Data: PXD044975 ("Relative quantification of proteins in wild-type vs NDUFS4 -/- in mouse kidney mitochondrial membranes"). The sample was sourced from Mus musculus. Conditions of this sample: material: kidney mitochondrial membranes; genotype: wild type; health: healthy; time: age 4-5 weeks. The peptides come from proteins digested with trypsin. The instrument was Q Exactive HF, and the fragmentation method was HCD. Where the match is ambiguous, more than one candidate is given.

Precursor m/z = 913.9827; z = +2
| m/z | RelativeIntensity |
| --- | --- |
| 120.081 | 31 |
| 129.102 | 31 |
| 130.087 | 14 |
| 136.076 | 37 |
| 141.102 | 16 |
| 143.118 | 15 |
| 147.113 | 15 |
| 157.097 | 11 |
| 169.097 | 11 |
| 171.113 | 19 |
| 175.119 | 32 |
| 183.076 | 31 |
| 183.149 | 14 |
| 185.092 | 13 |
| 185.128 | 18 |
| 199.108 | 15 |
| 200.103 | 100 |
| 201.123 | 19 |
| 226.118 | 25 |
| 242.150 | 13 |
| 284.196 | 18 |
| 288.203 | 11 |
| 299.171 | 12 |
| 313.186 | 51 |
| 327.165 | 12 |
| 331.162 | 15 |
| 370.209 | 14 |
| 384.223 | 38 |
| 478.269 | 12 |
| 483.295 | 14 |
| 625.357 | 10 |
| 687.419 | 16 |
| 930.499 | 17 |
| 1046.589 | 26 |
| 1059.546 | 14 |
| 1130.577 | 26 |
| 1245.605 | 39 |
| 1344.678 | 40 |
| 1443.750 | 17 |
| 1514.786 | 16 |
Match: AQIAVVDAENEATNLLR
How sure: very strong
PTMs: none | Calculated monoisotopic mass: 1825.9534 Da | Precursor mass error: -1.4 ppm | Bonds covered: 11 of 16 | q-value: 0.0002 | Protein match: Villin-like protein (Vill, Q91YD6) | Taxon: Mus musculus | Neutral mass: 1825.951 Da | Residues the ladder does not order: A1-Q2, N10-E11, A12-L15
Annotated peaks:
200.103,b2
313.186,b3
1344.678,y12
1245.605,y11
384.223,b4
175.119,y1
183.076,b2-NH3
1130.577,y10
171.113,internal-AV
185.128,internal-IA
284.196,internal-IAV
930.499,y8
1443.750,y13
687.419,y6
1514.786,y14
143.118,internal-AV-CO
483.295,b5
1059.546,y9
242.150,internal-QI
288.203,y2